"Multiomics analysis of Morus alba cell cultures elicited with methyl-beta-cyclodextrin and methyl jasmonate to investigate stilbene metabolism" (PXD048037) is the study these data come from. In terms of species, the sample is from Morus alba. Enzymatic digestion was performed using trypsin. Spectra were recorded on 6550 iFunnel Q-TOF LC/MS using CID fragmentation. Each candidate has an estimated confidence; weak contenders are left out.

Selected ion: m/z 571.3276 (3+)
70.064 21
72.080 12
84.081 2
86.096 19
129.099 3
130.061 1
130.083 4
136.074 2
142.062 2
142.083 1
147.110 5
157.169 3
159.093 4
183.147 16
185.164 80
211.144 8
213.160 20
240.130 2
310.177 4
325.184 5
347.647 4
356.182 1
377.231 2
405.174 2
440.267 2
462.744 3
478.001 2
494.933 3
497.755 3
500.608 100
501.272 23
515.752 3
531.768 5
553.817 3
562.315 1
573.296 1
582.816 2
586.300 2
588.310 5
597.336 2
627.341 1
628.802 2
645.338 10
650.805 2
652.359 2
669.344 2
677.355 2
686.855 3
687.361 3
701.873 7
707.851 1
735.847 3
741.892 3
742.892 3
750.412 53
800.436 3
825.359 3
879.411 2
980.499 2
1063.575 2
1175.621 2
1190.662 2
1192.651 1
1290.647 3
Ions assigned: 147.110 is y1 +K, 310.177 is y2 +Y, 531.768 is y8^2+, 1175.621 is y9 +L, 588.310 is y9^2+, 645.338 is y10^2+ +N, 701.873 is y11^2+ +I, 750.412 is y12^2+ +P, 500.608 is y12^3+, 213.160 is b2 +LV, 130.083 is y1-NH3, 741.892 is y12-NH3^2+, 185.164 is a2, 183.147 is internal-PI-CO, 211.144 is internal-PI, 325.184 is internal-PIN, 70.064 is P immonium, 72.080 is V immonium, 84.081 is K-NH3 immonium, 86.096 is L/I immonium, 136.074 is Y immonium, 159.093 is W immonium
Proposed peptide: LVPINLQNRPAWYK
Estimated probability: 0.99
PTMs: none; Chemical formula: C81H126N22O19; Share of listed intensity explained: 78%; Bond coverage: 7 of 13; From protein: glutathione transferase (L484_005714, W9QWL1); Position in protein: 58-71